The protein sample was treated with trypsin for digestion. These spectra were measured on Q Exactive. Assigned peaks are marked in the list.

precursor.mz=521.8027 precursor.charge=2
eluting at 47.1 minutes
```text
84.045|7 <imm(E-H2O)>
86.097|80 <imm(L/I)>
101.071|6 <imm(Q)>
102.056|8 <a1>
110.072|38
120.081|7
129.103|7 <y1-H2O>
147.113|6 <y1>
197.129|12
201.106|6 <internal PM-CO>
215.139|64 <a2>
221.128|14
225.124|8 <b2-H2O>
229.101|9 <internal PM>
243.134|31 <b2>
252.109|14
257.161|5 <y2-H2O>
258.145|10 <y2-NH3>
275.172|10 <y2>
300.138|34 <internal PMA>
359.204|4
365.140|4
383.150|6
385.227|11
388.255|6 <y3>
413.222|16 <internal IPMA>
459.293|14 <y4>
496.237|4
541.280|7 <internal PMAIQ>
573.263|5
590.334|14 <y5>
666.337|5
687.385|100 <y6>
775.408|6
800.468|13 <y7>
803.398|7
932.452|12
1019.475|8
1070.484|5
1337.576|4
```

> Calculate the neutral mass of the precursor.
Result 1041.591 Da; calc: (m/z − 1.00728) × 2.

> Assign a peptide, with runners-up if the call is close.
EIIPMAIQK
P(correct): 0.99

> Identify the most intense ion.
The peak at m/z 687.385 is assigned to y6, which represents the last 6 residues (PMAIQK), charge 1+.

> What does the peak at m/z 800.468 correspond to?
m/z 800.468 is assigned as y7, that is, the last 7 residues (IPMAIQK), charge 1+.

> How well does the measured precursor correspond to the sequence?
With a calculated m/z of 521.8019, the error comes to +1.5 ppm.